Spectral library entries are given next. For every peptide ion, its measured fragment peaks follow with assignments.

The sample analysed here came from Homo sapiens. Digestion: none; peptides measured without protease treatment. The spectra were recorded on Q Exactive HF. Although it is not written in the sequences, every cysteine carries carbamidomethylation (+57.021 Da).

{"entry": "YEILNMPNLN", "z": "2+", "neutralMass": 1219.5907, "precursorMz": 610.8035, "mass": [444.311, 86.097, 593.364, 133.061, 457.241, 426.300, 293.113, 120.081, 212.103, 136.076, 408.290, 133.086, 89.060, 129.103, 406.198, 325.187, 184.074, 764.367, 440.214, 234.124, 575.353, 265.119, 355.070, 228.135, 588.279, 375.202, 130.755, 262.119, 87.056, 104.053, 130.769, 246.145, 219.135, 185.129, 229.119, 157.134, 173.082, 280.167, 390.281, 633.323, 604.990, 529.303, 200.140, 203.103, 735.406, 341.220, 456.229, 423.189, 247.111, 593.317, 523.016, 538.198, 529.636, 130.743, 227.176, 604.657, 259.124, 159.092, 719.340, 233.166, 520.245, 820.712, 221.129, 246.091], "abundance": [100.0, 43.4, 41.3, 24.0, 23.7, 23.6, 23.1, 19.6, 18.6, 17.7, 16.2, 14.9, 14.6, 14.1, 13.2, 12.8, 12.7, 12.6, 12.4, 11.7, 11.5, 9.8, 9.8, 7.7, 7.7, 7.2, 7.1, 6.7, 5.9, 5.3, 5.2, 5.1, 4.9, 4.8, 4.5, 4.4, 4.3, 4.1, 4.0, 3.9, 3.6, 3.6, 3.5, 3.2, 3.2, 3.2, 3.2, 3.1, 3.1, 3.0, 2.9, 2.9, 2.9, 2.9, 2.9, 2.9, 2.8, 2.8, 2.7, 2.6, 2.6, 2.5, 2.5, 2.5], "ion": ["", "immonium L/I", "", "y1", "y4", "", "b2", "", "", "immonium Y", "", "", "", "", "b3", "int PNL", "", "b6", "y4-NH3", "", "", "a2", "", "y2-H2O", "y5", "", "", "", "immonium N", "immonium M", "", "y2", "", "", "y2-NH3", "", "", "", "", "b5", "", "", "", "", "", "int ILN", "int LNMP", "", "", "", "", "", "", "", "", "", "", "", "", "", "", "", "", ""]}
Certainty: 0.99

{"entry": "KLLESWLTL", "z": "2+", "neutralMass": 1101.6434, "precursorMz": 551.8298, "mass": [86.097, 132.102, 120.081, 233.151, 233.165, 184.074, 102.056, 989.450, 173.129, 136.076, 243.134, 1102.535, 129.103, 757.426, 130.790, 83.706, 215.140, 84.081, 261.160, 1102.541, 83.713, 130.780, 130.803, 870.510, 84.045, 130.795, 249.160, 757.423, 330.181, 216.098, 870.505, 201.125, 231.098, 83.715, 1084.643, 348.192, 83.701, 104.053, 971.443, 130.793, 187.145, 159.092, 523.161, 130.066, 83.709, 571.347, 523.179, 581.284, 197.129, 198.087, 563.232, 692.277, 418.210, 130.807, 418.207, 166.087, 274.119, 235.108, 277.155, 366.150, 823.375, 329.128, 852.500, 246.091], "abundance": [100.0, 45.6, 39.7, 36.5, 34.0, 21.5, 20.7, 20.6, 19.3, 17.0, 17.0, 14.5, 13.6, 13.6, 12.8, 12.7, 12.2, 12.1, 11.4, 10.2, 10.2, 9.8, 9.7, 9.1, 9.0, 8.5, 7.9, 7.6, 7.5, 7.4, 7.1, 6.6, 5.8, 5.7, 5.3, 5.2, 5.0, 4.9, 4.9, 4.8, 4.8, 4.6, 4.5, 4.0, 4.0, 3.8, 3.8, 3.5, 3.3, 3.2, 3.2, 3.1, 3.1, 3.1, 3.1, 3.1, 2.9, 2.8, 2.7, 2.7, 2.6, 2.3, 2.3, 2.2], "ion": ["immonium L/I", "y1", "", "y2", "", "", "immonium E", "", "", "", "", "", "", "", "", "", "y2-H2O", "immonium K-NH3", "", "", "", "", "", "b7", "immonium E-H2O", "", "", "b6", "", "", "", "", "", "", "", "", "", "", "", "", "", "immonium W", "", "", "", "b5", "", "", "", "", "", "", "", "", "", "", "", "", "", "", "", "", "b7-H2O", ""]}
Certainty: 0.98

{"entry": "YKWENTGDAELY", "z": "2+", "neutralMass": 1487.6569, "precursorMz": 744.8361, "mass": [1194.508, 182.082, 136.076, 129.103, 362.163, 295.166, 130.787, 120.081, 201.124, 1065.464, 173.129, 165.055, 994.426, 515.246, 1177.481, 834.445, 166.086, 1176.493, 130.800, 1007.544, 212.103, 1398.658, 130.765, 292.166, 1164.536, 1263.660, 110.072, 1229.567, 243.134, 159.092, 199.145, 201.087, 383.706, 171.149, 766.403, 657.225, 402.162, 216.099, 498.220, 661.221, 629.345, 147.077, 212.167, 184.074, 330.119, 104.053, 259.124, 523.163, 215.140, 1336.082, 227.176, 397.244, 1307.582, 119.678, 523.153, 1336.142, 130.050, 822.381, 1031.438, 840.519, 1451.582, 879.486, 1055.641, 284.161], "abundance": [100.0, 60.0, 58.0, 57.9, 52.1, 36.5, 36.5, 30.5, 30.5, 26.5, 21.2, 19.1, 18.0, 17.7, 16.1, 14.1, 14.1, 12.9, 12.4, 12.3, 10.7, 10.6, 10.1, 9.9, 9.8, 9.6, 8.9, 8.9, 8.7, 8.3, 8.0, 7.7, 7.7, 7.6, 7.5, 7.3, 6.5, 6.3, 6.2, 6.1, 5.4, 5.3, 5.2, 5.1, 5.0, 5.0, 5.0, 4.7, 4.6, 4.6, 4.6, 4.5, 4.3, 4.3, 4.2, 4.2, 4.1, 4.1, 4.0, 4.0, 4.0, 3.9, 3.8, 3.7], "ion": ["b10", "y1", "immonium Y", "", "", "y2", "", "", "", "b9", "", "", "b8", "", "b10-NH3", "", "", "b10-H2O", "", "", "", "", "", "b2", "", "", "", "", "", "immonium W", "", "", "", "", "", "", "int ENTG", "", "", "", "", "", "", "", "", "", "", "", "", "", "", "", "b11", "", "", "", "", "b6", "", "", "", "", "", ""]}
Certainty: 0.98

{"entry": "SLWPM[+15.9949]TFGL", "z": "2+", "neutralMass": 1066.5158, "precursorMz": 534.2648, "mass": [86.097, 159.092, 120.081, 173.129, 132.102, 188.071, 189.124, 201.124, 245.096, 143.118, 346.143, 681.328, 205.098, 637.331, 750.414, 271.144, 524.248, 328.133, 123.081, 130.761, 233.150, 157.134, 89.060, 133.086, 97.065, 74.061, 424.186, 185.129, 532.224, 166.087, 617.331, 130.775, 249.124, 83.688, 199.181, 99.045, 167.082, 221.129, 83.694, 493.211, 130.065, 367.140, 243.135, 318.182, 229.119, 863.493, 261.124, 233.165, 736.319, 227.176, 732.339, 187.145, 187.087, 523.046, 336.191, 197.129, 475.199, 496.252, 239.095, 465.219, 316.151, 485.212, 721.389, 803.407], "abundance": [100.0, 70.9, 49.6, 41.8, 40.1, 29.4, 26.1, 21.5, 20.0, 17.2, 16.9, 16.8, 15.5, 14.8, 14.6, 12.7, 12.7, 12.6, 12.5, 10.9, 10.1, 10.1, 9.5, 9.0, 8.9, 8.5, 7.0, 6.9, 6.8, 6.7, 6.5, 6.5, 6.4, 6.3, 6.2, 6.0, 5.7, 5.7, 5.6, 5.6, 5.5, 5.2, 5.2, 5.0, 4.2, 4.1, 4.1, 4.0, 4.0, 3.9, 3.9, 3.9, 3.7, 3.7, 3.7, 3.6, 3.6, 3.5, 3.4, 3.3, 3.2, 3.0, 3.0, 3.0], "ion": ["immonium L/I", "immonium W", "immonium F", "a2", "y1", "", "y2", "b2", "int PM[+15.9949]", "", "int PM[+15.9949]T", "y6", "int FG", "", "", "", "", "int PM[+15.9949]T-H2O", "", "", "", "", "", "", "", "immonium T", "", "", "int WPM[+15.9949]T", "", "y6-CH4SO", "", "int TF", "", "", "", "", "int TF-CO", "", "int PM[+15.9949]TF", "", "", "", "y3-H2O", "", "", "", "", "", "", "b6", "", "", "", "y3", "", "", "", "", "", "", "", "", "y7-CH4SO"]}
Certainty: 0.99

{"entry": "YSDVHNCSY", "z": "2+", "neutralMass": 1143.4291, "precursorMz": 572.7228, "mass": [136.076, 904.441, 86.097, 182.082, 83.694, 130.776, 1014.488, 223.108, 269.114, 981.375, 83.702, 165.055, 776.347, 251.103, 178.087, 83.682, 131.118, 894.342, 130.784, 723.365, 680.247, 242.150, 210.781, 713.269, 523.101, 91.055, 555.779, 876.329, 129.103, 225.124, 424.672, 130.759, 497.219, 130.749, 84.082, 877.471, 553.235, 872.362, 1051.915, 110.072, 726.126, 857.317, 1055.008, 602.261, 834.400, 275.082, 119.050, 348.120, 427.676, 412.139, 352.162, 358.652, 508.241, 130.737, 265.119, 82.950, 129.070, 208.096, 107.897, 101.559, 124.578, 98.435, 99.327], "abundance": [100.0, 46.9, 35.2, 25.5, 24.9, 23.2, 23.0, 19.6, 19.2, 14.5, 12.8, 12.8, 12.5, 12.4, 11.4, 11.1, 11.0, 10.5, 10.0, 9.9, 9.0, 8.6, 8.2, 8.1, 8.0, 7.8, 7.4, 7.3, 7.1, 6.7, 6.7, 6.6, 6.5, 6.4, 6.1, 5.8, 5.8, 5.5, 5.5, 5.4, 5.3, 5.0, 5.0, 5.0, 5.0, 4.4, 4.4, 4.2, 4.1, 4.1, 4.1, 3.6, 3.6, 3.0, 3.0, 3.0, 2.9, 2.9, 2.8, 2.7, 2.5, 2.3, 2.3], "ion": ["immonium Y", "", "", "y1", "", "", "", "a2", "y2", "y8", "", "", "", "b2", "", "", "", "y7", "", "", "y5", "", "", "", "", "", "", "b7", "", "", "", "", "", "", "", "", "", "", "", "immonium H", "", "", "", "b5", "", "", "", "b3-H2O", "", "int HNC", "int DVH", "b6(2+)", "", "", "", "", "", "", "", "", "", "", ""]}
Certainty: 0.99